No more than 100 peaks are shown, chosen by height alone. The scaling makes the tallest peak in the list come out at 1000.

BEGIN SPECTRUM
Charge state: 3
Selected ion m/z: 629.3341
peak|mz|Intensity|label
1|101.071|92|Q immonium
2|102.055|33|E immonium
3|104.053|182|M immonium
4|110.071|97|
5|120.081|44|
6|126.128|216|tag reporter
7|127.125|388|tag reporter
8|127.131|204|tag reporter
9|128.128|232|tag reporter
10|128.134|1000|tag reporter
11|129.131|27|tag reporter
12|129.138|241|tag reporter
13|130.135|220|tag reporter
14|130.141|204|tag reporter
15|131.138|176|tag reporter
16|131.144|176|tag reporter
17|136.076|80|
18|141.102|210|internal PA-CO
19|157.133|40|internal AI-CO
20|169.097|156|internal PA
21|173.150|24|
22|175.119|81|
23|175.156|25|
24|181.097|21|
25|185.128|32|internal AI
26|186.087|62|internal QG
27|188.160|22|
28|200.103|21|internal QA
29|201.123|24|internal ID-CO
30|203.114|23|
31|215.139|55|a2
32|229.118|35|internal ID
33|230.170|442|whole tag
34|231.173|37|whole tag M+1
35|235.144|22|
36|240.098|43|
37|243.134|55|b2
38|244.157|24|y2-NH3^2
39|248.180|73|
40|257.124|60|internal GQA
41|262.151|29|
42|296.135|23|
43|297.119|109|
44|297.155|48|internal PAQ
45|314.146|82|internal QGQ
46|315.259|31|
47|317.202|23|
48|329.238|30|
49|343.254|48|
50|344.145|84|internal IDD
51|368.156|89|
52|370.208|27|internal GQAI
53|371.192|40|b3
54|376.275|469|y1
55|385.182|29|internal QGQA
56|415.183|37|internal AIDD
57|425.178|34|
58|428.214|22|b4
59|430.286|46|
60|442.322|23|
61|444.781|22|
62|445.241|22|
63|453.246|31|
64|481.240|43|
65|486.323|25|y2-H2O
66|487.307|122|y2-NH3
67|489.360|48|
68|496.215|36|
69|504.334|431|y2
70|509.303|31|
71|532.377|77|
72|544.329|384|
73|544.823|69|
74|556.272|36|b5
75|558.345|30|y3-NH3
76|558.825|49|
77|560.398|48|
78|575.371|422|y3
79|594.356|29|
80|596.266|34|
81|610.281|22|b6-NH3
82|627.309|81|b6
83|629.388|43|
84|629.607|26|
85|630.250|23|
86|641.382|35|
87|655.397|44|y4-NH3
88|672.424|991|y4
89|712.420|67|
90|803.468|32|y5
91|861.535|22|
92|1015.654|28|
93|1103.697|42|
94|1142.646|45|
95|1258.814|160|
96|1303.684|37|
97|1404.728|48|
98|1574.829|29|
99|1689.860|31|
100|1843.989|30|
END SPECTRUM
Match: LEQGQAIDDLMPAQK[TMT6plex] 0.99
Modifications: a TMT 6/10/11-plex tag on K15 | Monoisotopic mass: 1884.9818 Da | Mass error: -0.7 ppm | Bonds covered: 10 of 14 | Protein's organism: Homo sapiens | Measured neutral mass: 1884.980 Da

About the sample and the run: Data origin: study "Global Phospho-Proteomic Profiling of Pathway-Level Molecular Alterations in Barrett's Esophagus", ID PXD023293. Sampled organism(s): Homo sapiens. Recorded for this sample: material: esophageal biopsy; multiplexed: Barrett's esophagus, paired adjacent normal and non-Barrett's control biopsies. The digesting enzyme was trypsin. Instrument: Q Exactive HF-X. Multiply charged fragments may be listed at their singly charged m/z, since the data were charge-deconvoluted.